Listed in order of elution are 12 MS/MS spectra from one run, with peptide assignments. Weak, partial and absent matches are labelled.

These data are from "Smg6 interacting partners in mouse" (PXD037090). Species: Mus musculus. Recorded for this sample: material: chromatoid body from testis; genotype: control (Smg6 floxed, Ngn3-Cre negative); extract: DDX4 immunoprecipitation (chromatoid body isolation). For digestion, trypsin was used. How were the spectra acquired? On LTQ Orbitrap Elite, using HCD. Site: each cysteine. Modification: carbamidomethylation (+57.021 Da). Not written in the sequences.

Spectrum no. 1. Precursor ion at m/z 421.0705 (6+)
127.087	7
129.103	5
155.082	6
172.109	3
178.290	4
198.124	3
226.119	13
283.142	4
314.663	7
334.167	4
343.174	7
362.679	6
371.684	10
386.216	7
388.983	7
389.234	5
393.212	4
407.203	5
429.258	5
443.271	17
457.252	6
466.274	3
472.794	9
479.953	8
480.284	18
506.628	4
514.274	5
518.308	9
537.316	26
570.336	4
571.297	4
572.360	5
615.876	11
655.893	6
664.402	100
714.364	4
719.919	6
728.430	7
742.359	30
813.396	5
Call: TRAGAGGGGGAVGPQPSAKPRPKPPPR (confident, 99%)
Mass error: +0.3 ppm
Assignments: 127.087 int GP-CO; 155.082 int GP; 198.124 int PQ-CO; 226.119 int PQ; 283.142 int GPQ; 314.663 b8++; 334.167 b9-H2O++; 343.174 b9++; 362.679 b10-H2O++; 371.684 b10++; 386.216 b4; 407.203 b11++; 429.258 a5; 443.271 y12+++; 457.252 b5; 466.274 y4; 472.794 y8++; 514.274 b6; 518.308 y14+++; 537.316 y15+++; 570.336 y16+++; 571.297 b7; 572.360 y10++; 615.876 y11++; 655.893 y12-NH3++; 664.402 y12++; 714.364 a10; 719.919 y13-NH3++; 728.430 y13++; 742.359 b10; 813.396 b11

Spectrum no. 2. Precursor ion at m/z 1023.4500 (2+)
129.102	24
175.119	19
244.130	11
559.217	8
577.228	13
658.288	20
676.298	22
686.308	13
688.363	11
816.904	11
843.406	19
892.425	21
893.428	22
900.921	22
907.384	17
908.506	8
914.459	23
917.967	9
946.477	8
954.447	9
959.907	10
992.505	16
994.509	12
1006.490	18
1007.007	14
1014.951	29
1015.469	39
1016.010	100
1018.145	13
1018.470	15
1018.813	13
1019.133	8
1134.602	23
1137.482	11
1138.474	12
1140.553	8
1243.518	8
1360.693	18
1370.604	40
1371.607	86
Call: MDDKSVPHEDYRSHDSK (possible, 60%)
Assignments: 129.102 y1-H2O; 559.217 b5-H2O; 577.228 b5; 658.288 b6-H2O; 676.298 b6; 892.425 y7; 893.428 y7 iso1; 1014.951 p-NH3++; 1370.604 y11

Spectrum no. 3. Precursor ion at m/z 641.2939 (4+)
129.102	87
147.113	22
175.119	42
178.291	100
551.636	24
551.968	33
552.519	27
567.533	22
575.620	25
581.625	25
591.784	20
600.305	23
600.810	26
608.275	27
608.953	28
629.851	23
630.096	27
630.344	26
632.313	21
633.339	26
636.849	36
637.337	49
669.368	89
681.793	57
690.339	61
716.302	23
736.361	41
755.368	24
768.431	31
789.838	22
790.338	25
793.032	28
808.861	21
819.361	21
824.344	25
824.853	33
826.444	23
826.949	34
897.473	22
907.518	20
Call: RGSEKEEGEASSDSESEVGQSHIK (probable, 90%)
Mass error: -0.5 ppm
Assignments: 129.102 y1-H2O; 147.113 y1; 591.784 y11-H2O++; 669.368 y6; 681.793 b13++; 716.302 b14-H2O++; 768.431 y7; 789.838 b15++; 790.338 b15++ iso1; 824.344 b16-H2O++; 824.853 b16-H2O++ iso1; 897.473 y8

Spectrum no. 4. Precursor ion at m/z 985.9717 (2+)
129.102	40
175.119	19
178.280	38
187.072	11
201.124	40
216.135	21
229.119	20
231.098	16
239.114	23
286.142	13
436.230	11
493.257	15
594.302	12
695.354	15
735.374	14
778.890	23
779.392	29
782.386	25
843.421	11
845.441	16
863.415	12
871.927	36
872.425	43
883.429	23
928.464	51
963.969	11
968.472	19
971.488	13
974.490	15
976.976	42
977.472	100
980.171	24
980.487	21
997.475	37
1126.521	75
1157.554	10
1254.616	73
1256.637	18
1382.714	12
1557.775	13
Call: DIGESSKKENTSTTGGFGR (confident, 99%)
Mass error: -2.7 ppm
Assignments: 175.119 y1; 187.072 int GE; 201.124 a2; 216.135 int SK; 229.119 b2; 286.142 b3; 436.230 y4; 493.257 y5; 594.302 y6; 695.354 y7; 735.374 y14++; 778.890 y15++; 779.392 y15++ iso1; 782.386 y8; 843.421 y16++; 845.441 b8; 863.415 y17-NH3++; 871.927 y17++; 872.425 y17++ iso1; 883.429 y9; 928.464 y18++; 974.490 b9; 976.976 p-H2O++; 977.472 p-NH3++; 997.475 y10; 1126.521 y11; 1254.616 y12; 1382.714 y13

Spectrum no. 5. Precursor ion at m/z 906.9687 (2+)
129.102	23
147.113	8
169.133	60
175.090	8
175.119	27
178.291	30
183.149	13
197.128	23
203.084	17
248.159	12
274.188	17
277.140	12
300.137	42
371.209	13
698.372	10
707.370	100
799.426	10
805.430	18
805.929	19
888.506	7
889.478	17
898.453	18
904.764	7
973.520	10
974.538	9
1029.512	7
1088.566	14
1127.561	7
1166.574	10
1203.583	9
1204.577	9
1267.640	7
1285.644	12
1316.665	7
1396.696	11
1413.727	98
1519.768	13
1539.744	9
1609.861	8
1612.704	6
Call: MAPVPLDDSNRPASLTK selected as M+1 (probable, 90%)
Assignments: 129.102 y1-H2O; 147.113 y1; 169.133 int PV-CO; 175.090 a2; 197.128 int PV; 203.084 b2; 248.159 y2; 300.137 b3; 707.370 y13++; 805.430 y15++; 805.929 y15++ iso1; 1088.566 y10; 1203.583 y11; 1204.577 y11 iso1; 1316.665 y12; 1396.696 y13-NH3; 1413.727 y13; 1609.861 y15

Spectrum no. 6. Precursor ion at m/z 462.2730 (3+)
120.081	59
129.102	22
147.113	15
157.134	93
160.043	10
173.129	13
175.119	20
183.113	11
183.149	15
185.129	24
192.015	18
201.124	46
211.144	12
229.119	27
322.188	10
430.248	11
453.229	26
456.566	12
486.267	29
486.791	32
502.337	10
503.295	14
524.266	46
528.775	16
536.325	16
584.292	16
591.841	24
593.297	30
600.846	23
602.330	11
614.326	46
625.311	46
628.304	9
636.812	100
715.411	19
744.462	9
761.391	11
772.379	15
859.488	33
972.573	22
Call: ALEVLDEIKVQK (confident, 99%)
Mass error: -0.1 ppm
Assignments: 129.102 y1-H2O; 147.113 y1; 157.134 a2; 185.129 b2; 430.248 y7++; 486.791 y8++; 502.337 y4; 536.325 y9++; 591.841 y10-H2O++; 600.846 y10++; 744.462 y6; 859.488 y7; 972.573 y8

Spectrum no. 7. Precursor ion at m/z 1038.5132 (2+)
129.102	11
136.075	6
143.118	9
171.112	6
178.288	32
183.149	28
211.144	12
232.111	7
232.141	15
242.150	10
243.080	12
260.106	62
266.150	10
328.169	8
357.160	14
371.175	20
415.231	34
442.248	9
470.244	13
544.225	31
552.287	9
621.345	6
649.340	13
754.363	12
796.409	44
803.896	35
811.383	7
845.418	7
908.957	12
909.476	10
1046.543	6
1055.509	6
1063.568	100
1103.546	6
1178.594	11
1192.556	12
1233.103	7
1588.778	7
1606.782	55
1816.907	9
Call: VCPLPTTEDPGLPFHPNGK (confident, 99%)
Mass error: -1.3 ppm
Assignments: 129.102 y1-H2O; 143.118 int GL-CO; 171.112 int GL; 183.149 int PL-CO; 211.144 int PL; 232.111 a2; 260.106 b2; 357.160 b3; 371.175 int CPL; 415.231 y4; 442.248 a4; 470.244 b4; 544.225 int PTTED; 552.287 y5; 649.340 int PGLPFH; 796.409 y7; 803.896 y15++; 908.957 y17++; 1046.543 y10-NH3; 1063.568 y10; 1178.594 y11; 1588.778 y15-H2O; 1606.782 y15; 1816.907 y17

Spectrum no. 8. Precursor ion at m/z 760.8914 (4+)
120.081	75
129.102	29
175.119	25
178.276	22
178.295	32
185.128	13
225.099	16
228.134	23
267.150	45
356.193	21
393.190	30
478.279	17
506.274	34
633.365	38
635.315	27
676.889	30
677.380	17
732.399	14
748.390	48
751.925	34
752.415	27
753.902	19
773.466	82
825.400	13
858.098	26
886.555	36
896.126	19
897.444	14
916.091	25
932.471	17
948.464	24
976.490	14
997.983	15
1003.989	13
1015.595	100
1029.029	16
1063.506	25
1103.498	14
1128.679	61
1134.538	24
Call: INQLSELADPLKDELNLADSEVDSQKR (probable, 90%)
Mass error: +0.2 ppm
Assignments: 175.119 y1; 228.134 b2; 356.193 b3; 732.399 y6; 858.098 y23+++; 976.490 y26+++; 1029.029 y18++; 1063.506 y9; 1134.538 y10

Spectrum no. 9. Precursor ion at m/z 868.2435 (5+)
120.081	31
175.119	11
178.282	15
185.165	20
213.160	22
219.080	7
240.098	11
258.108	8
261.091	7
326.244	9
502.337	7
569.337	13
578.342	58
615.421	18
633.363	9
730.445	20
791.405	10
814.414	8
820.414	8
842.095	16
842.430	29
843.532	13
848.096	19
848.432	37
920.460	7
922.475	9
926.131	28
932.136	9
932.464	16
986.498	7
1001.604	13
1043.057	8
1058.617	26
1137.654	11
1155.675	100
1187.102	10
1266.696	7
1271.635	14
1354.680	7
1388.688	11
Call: VLLALFCHEPCRPLHQLATDSTFSMEQPGGTLDLTLIR (probable, 90%)
Mass error: +0.1 ppm
Assignments: 120.081 Imm-F; 175.119 y1; 185.165 a2; 213.160 b2; 219.080 int SM; 240.098 int EQ-H2O; 258.108 int EQ; 261.091 int ME; 326.244 b3; 502.337 y4; 569.337 y11-H2O++; 578.342 y11++; 615.421 y5; 633.363 y12-H2O++; 730.445 y6; 791.405 b20+++; 820.414 b21+++; 843.532 y7; 848.432 y37^5; 922.475 b15++; 932.136 b24+++; 932.464 b24+++ iso1; 986.498 b16++; 1001.604 y9; 1043.057 b17++; 1058.617 y10; 1137.654 y11-H2O; 1155.675 y11; 1266.696 y12-NH3; 1271.635 b22-H2O++; 1388.688 b24-H2O++

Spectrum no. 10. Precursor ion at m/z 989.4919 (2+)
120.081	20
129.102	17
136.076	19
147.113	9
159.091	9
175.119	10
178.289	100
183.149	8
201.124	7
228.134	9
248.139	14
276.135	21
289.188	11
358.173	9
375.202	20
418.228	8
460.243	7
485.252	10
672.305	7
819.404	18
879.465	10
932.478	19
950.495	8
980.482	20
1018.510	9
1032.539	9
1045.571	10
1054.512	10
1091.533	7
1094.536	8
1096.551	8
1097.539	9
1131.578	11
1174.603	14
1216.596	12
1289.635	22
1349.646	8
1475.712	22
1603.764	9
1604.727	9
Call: QFVQWDELLCQLEAAK (confident, 99%)
Mass error: +1.3 ppm
Assignments: 120.081 Imm-F; 129.102 y1-H2O; 147.113 y1; 159.091 Imm-W; 201.124 y2-NH3; 228.134 int VQ; 248.139 a2; 276.135 b2; 289.188 y3; 358.173 b3-NH3; 375.202 b3; 418.228 y4; 485.252 b4-H2O; 672.305 b5-NH3; 819.404 y7; 932.478 y8; 980.482 p-H2O++; 1045.571 y9; 1174.603 y10; 1289.635 y11; 1475.712 y12; 1603.764 y13

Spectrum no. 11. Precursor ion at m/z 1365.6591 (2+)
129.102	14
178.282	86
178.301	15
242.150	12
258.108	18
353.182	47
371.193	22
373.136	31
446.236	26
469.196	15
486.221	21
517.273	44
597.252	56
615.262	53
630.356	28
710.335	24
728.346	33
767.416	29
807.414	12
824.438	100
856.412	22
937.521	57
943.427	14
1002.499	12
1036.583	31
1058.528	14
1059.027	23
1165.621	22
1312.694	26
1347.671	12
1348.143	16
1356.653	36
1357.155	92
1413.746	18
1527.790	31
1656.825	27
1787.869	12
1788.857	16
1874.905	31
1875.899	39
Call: ELQEDIQSMENTFEVIGHLANNAK (confident, 99%)
Mass error: +2.6 ppm
Assignments: 129.102 y1-H2O; 242.150 int LQ; 258.108 int QE; 353.182 b3-H2O; 371.193 b3; 373.136 int QED; 446.236 y4; 486.221 int LQED; 517.273 y5; 597.252 b5-H2O; 615.262 b5; 630.356 y6; 710.335 b6-H2O; 728.346 b6; 767.416 y7; 807.414 y8-NH3; 824.438 y8; 856.412 b7; 937.521 y9; 943.427 b8; 1036.583 y10; 1058.528 y19++; 1059.027 y19++ iso1; 1312.694 y12; 1356.653 p-H2O++; 1357.155 p-H2O++ iso1; 1413.746 y13; 1527.790 y14; 1656.825 y15; 1787.869 y16; 1788.857 y16 iso1; 1874.905 y17; 1875.899 y17 iso1

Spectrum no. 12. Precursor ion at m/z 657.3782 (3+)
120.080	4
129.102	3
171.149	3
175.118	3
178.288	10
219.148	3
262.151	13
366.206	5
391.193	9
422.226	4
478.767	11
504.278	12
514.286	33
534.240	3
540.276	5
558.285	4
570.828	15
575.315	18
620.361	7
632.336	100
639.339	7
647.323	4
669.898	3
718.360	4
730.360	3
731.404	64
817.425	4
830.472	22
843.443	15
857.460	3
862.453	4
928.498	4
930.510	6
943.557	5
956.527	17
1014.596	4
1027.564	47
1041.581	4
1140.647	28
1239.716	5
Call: VPIPCYLIALVVGALESR (confident, 98%)
Mass error: +2.9 ppm
Assignments: 175.118 y1; 262.151 y2; 366.206 y7++; 391.193 y3; 504.278 y4; 534.240 int IPCY; 558.285 y5-NH3; 575.315 y5; 632.336 y6; 647.323 int PCYLI; 718.360 int PCYLIA; 730.360 b6; 731.404 y7; 830.472 y8; 843.443 b7; 943.557 y9; 956.527 b8; 1014.596 y10; 1027.564 b9; 1140.647 b10; 1239.716 b11